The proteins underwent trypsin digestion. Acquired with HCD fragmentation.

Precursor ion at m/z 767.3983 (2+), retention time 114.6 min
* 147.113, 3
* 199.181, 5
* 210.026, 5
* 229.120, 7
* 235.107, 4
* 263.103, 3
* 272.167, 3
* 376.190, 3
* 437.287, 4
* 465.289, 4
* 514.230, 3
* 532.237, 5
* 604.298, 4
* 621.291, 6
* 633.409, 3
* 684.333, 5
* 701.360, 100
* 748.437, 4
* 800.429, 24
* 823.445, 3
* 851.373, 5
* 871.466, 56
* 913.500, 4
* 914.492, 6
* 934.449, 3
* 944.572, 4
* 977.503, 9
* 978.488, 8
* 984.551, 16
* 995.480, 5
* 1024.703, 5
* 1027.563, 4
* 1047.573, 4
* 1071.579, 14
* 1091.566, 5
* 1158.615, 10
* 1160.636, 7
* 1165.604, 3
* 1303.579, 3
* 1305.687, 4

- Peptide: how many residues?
  The peptide has 15 residues.

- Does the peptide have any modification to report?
  Nope.

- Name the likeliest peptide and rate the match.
  IDFSSIAVPGTSSPR
Confidence: confident
Could also be: none

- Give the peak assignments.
  m/z 701.36: y7
m/z 871.47: y9
m/z 800.43: y8
m/z 984.55: y10
m/z 1071.58: y11
m/z 1158.62: y12
m/z 229.12: b2
m/z 532.24: b5-H2O
m/z 684.33: y7-NH3
m/z 1305.69: y13
m/z 235.11: int FS
m/z 263.10: int DF
m/z 376.19: b3

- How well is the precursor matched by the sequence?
  Compared with the calculated m/z (767.3990), the error amounts to -0.9 ppm.

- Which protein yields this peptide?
  Protein DDI1 homolog 2 (DDI2, Q5TDH0), residues 94 to 108.

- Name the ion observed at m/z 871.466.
  That's y9 at m/z 871.466, in other words the last 9 residues (AVPGTSSPR), charge 1+.